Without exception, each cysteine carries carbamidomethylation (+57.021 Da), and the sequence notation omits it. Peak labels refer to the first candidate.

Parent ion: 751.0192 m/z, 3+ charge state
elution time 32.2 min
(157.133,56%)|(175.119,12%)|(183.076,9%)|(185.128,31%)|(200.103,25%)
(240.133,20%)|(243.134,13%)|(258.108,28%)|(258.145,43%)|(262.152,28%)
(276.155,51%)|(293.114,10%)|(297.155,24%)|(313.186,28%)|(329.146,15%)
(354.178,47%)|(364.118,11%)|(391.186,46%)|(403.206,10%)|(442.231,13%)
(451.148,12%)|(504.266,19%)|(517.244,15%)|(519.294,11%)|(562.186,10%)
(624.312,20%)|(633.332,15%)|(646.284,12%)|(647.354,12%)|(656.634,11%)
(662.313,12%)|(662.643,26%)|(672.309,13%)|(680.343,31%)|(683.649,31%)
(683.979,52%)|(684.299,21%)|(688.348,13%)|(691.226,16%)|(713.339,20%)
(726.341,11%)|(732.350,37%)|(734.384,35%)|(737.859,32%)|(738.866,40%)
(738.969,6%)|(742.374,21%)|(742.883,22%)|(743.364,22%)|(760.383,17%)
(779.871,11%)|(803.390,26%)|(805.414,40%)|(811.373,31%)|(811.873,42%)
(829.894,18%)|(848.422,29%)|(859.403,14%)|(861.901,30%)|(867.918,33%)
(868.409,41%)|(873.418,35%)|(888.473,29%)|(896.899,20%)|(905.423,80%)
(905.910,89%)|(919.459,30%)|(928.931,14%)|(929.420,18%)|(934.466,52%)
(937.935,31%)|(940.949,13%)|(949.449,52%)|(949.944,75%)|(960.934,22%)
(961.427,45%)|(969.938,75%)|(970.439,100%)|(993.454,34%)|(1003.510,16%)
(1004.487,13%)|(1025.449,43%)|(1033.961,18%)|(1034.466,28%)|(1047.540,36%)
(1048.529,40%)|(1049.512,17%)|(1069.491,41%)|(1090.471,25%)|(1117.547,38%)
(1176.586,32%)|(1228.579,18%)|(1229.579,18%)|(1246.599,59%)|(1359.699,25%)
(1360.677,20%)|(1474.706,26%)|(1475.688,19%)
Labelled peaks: no assignments
Proposed sequence: no reliable match
Measured neutral mass: 2250.036 Da

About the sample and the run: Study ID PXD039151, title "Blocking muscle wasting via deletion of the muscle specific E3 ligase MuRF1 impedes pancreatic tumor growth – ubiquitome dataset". Sample: Mus musculus. Recorded for this sample: material: tibialis anterior muscle (pooled); extract: diGly (K-ε-GG) ubiquitin remnant peptide enrichment. The peptides come from proteins digested with trypsin. Peptides were fragmented with HCD and the spectra were recorded on Orbitrap Fusion Lumos.